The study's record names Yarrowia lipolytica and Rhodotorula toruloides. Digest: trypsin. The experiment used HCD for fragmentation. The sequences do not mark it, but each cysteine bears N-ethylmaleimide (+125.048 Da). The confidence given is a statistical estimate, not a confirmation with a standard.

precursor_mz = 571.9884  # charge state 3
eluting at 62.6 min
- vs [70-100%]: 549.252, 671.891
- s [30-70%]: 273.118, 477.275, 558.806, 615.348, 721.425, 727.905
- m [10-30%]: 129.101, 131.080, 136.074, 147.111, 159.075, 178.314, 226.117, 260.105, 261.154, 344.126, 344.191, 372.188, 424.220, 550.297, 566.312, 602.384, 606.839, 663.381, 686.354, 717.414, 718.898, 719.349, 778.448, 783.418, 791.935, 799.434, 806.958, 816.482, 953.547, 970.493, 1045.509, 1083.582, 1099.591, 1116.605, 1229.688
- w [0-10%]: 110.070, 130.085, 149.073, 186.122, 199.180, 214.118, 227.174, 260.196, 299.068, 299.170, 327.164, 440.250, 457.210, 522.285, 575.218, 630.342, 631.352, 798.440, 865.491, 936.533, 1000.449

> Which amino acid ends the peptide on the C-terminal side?
Lysine (K)

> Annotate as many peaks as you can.
imm. H	110.07
y(1)-H2O	129.10
y(1)-NH3	130.09
a(2)	131.08
imm. Y	136.07
y(1)	147.11
b(2)	159.08
NV-CO internal	186.12
II-CO internal	199.18
NV internal	214.12
II internal	227.17
y(2)	260.20
b(3)	273.12
a(4)	344.19
b(4)	372.19
y(9)++	477.28
y(10)-NH3++	550.30
y(10)++	558.81
precursor-NH3+++	566.31
y(6)	602.38
y(11)-NH3++	606.84
y(11)++	615.35
y(12)-NH3++	663.38
y(12)++	671.89
y(7)	717.41
y(13)++	721.43
y(14)++	778.45
y(15)-NH3++	798.44
y(15)++	806.96
y(8)	816.48
y(9)	953.55
y(10)	1116.61
y(11)	1229.69

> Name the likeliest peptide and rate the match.
  TGNVIIYHVDTGAIIK (high)

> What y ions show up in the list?
y1, y2, y6, y7, y8, y9, y10, y11, y12, y13, y14 and y15.